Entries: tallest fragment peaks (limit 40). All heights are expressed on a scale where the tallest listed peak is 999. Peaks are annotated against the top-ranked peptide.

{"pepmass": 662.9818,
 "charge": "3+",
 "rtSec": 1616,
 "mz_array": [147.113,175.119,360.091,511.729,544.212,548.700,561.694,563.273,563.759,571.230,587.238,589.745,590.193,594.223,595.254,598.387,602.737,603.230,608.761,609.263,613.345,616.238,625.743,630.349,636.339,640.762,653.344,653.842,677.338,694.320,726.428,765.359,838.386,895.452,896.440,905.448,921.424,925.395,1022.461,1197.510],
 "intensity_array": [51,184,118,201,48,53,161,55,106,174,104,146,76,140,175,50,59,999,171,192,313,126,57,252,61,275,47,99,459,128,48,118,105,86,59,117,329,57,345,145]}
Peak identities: 175.119 = y1; 677.338 = y6; 905.448 = y8; 694.320 = b6; 765.359 = b7; 1197.510 = b11; 726.428 = y7-CH4SO
Assignment: VTHNNQASTEDIGAM[Oxidation]QVR (0.90)
Error: +0.5 ppm; Measured neutral mass: 1985.924 Da

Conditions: Digestion enzyme: trypsin.